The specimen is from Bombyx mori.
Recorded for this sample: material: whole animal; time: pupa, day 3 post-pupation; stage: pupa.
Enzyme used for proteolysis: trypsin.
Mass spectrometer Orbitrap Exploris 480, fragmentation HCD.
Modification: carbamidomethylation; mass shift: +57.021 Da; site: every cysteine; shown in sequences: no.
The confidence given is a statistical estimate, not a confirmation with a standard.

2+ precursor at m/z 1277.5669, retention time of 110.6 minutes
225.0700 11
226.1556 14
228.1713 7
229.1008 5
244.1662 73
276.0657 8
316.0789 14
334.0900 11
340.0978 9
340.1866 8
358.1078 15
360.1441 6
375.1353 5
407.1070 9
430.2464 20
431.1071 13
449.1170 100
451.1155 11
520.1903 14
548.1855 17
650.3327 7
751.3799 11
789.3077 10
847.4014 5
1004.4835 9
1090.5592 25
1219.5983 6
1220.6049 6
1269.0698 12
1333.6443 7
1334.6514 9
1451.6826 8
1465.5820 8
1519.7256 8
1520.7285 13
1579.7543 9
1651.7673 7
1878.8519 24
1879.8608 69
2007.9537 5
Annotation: y(2)-H2O 226.16 | internal VK 228.17 | internal PM 229.10 | y(2) 244.17 | internal CD 276.07 | b(2)-H2O 316.08 | b(2) 334.09 | internal EPL 340.19 | internal PMM 360.14 | internal CDV 375.14 | y(3) 430.25 | b(3)-H2O 431.11 | b(3) 449.12 | a(4) 520.19 | b(4) 548.19 | y(5) 650.33 | y(6) 751.38 | internal PMMWNE 789.31 | y(9) 1090.56 | y(10) 1219.60 | y(10) isotope 1220.60 | y(11) 1333.64 | y(11) isotope 1334.65 | y(12) 1519.73 | y(12) isotope 1520.73 | y(15) 1878.85
First choice: (ac)-MCDVKPMMWNEPLETGYWPK
Probability correct: 80%
Measured neutral mass: 2553.119 Da